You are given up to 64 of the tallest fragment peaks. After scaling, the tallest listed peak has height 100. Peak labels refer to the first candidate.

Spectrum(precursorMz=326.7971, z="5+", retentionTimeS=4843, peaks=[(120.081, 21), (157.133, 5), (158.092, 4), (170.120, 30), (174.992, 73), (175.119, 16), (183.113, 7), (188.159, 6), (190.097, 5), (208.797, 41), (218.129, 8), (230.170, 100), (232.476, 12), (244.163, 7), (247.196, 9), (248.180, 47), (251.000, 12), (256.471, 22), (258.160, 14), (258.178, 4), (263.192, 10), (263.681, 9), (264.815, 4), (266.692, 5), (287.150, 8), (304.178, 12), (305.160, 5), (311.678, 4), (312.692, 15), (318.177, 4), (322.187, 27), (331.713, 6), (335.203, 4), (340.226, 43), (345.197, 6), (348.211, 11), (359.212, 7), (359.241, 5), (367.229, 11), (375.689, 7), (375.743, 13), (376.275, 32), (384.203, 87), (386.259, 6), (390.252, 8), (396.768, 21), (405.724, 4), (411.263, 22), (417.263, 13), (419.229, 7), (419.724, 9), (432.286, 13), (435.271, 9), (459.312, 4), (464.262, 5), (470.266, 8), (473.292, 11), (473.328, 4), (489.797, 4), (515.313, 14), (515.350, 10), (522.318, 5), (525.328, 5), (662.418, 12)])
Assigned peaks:
- intact tag, 230.17
- b(4)^2, 384.20
- y(3)^2, 340.23
- y(1), 376.28
- b(4)^3, 256.47
- F immonium, 120.08
- y(4)^2, 396.77
- b(2)^2, 258.16
- b(2), 515.31
- y(5)^2, 432.29
- int(IFR), 417.26
- y(3)-17, 662.42
- y(2)-17, 515.35
- b(5)^2, 419.72
- b(3)^3, 218.13
- b(4)-17^2, 375.69
- b(1), 359.21
- y(3)-17^2, 331.71
- y(2)^2, 266.69
- y(6)^2, 489.80
- b(3)-17^2, 318.18
- y(2)-17^2, 258.18
Hits:
- [TMT6plex]-ERHDAIFRK[TMT6plex] (prob. 0.99)
Formula: C67[13C]8H122N20[15N]2O18 | Calculated mass: 1628.9517 Da | Precursor error: -1.6 ppm | Intensity explained: 47% | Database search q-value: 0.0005 | Precursor neutral mass: 1628.949 Da

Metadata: Source organism: Homo sapiens. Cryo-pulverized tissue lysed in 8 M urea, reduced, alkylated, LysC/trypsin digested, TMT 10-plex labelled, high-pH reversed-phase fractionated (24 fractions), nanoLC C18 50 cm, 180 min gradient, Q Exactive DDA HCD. Recorded for this sample: material: lung tissue; clinical group: never-smoker lung adenocarcinoma without EGFR or ALK alteration; extract: tryptic peptides, high-pH reversed-phase fraction, global proteome; fraction: 1. Digestion enzyme: trypsin. The spectra come from Q Exactive, and fragmentation was by HCD.